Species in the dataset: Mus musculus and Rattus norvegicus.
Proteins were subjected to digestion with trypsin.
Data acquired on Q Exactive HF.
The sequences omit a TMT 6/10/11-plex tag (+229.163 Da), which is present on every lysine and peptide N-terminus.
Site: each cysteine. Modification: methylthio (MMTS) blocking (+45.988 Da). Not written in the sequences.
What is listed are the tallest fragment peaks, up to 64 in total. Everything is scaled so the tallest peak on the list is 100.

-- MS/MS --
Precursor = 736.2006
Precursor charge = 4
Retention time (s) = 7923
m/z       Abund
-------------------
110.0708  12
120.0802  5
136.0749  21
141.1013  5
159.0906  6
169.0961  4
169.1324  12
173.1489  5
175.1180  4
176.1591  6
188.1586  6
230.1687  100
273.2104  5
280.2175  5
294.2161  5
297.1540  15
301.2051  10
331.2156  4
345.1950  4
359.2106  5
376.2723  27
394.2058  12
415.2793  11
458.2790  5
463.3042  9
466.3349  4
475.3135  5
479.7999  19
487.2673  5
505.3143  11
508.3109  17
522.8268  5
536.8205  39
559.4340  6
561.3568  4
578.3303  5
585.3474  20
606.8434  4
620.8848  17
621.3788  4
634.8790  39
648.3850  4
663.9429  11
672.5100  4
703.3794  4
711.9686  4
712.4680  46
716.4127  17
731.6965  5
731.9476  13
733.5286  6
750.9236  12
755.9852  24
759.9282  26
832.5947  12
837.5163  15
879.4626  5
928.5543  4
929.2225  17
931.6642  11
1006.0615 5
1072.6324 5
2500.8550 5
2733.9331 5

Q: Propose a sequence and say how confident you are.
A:
#1 KLEEGGPVYSPPAQVVVKK, 99%

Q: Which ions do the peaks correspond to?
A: 376.2723 (y1); 733.5286 (y2); 832.5947 (y3); 931.6642 (y4); 466.3349 (y4^2); 663.9429 (y8^2); 712.4680 (y9^2); 475.3135 (y9^3); 755.9852 (y10^2); 837.5163 (y11^2); 294.2161 (b1^2); 415.2793 (b3^2); 479.7999 (b4^2); 508.3109 (b5^2); 1072.6324 (b6); 536.8205 (b6^2); 585.3474 (b7^2); 634.8790 (b8^2); 716.4127 (b9^2); 759.9282 (b10^2); 1006.0615 (b15^2); 750.9236 (b10-H2O^2); 559.4340 (a1); 672.5100 (a2); 731.6965 (precursor-H2O^4); 731.9476 (precursor-NH3^4); 141.1013 (int(PA-CO)); 169.0961 (int(PA)); 297.1540 (int(PAQ)); 394.2058 (int(PPAQ)); 136.0749 (immonium Y); 230.1687 (whole tag)

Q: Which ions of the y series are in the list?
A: y1, y2, y3, y4, y8, y9, y10 and y11.